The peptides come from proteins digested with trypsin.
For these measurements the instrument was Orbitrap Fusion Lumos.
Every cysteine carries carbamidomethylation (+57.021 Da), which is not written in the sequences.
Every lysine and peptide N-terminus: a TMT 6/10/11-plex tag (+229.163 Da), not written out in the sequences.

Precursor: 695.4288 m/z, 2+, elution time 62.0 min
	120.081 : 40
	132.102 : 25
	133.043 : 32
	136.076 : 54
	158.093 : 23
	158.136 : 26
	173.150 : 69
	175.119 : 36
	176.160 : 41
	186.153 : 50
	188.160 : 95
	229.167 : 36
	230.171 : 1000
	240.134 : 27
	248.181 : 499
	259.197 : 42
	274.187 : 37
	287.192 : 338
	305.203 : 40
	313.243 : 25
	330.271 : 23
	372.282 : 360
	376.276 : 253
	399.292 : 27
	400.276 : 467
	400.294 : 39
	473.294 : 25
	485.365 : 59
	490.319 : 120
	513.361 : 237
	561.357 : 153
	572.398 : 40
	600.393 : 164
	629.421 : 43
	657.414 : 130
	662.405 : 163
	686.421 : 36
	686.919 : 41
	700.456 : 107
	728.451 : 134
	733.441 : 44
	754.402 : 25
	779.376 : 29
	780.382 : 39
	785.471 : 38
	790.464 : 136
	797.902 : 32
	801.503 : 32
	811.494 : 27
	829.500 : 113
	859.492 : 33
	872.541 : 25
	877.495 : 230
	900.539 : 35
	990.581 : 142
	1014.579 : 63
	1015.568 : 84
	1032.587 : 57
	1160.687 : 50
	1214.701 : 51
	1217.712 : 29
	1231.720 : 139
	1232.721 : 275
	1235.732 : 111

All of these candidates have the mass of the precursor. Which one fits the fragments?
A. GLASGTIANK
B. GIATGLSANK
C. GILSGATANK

Which one? C, GILSGATANK. Looking at matched b and y ions, we get 9 for A, 9 for B and 17 for C.

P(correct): 0.99
Marked peaks: 230.171 tag ion | 259.197 a1 | 287.192 b1 | 372.282 a2 | 376.276 y1 | 400.276 b2 | 473.294 y2-NH3 | 485.365 a3 | 490.319 y2 | 513.361 b3 | 561.357 y3 | 572.398 a4 | 600.393 b4 | 629.421 a5 | 657.414 b5 | 662.405 y4 | 686.421 prec-H2O 2+ | 686.919 prec-NH3 2+ | 700.456 a6 | 728.451 b6 | 733.441 y5 | 790.464 y6 | 801.503 a7 | 811.494 b7-H2O | 829.500 b7 | 859.492 y7-H2O | 872.541 a8 | 877.495 y7 | 900.539 b8 | 990.581 y8 | 1014.579 b9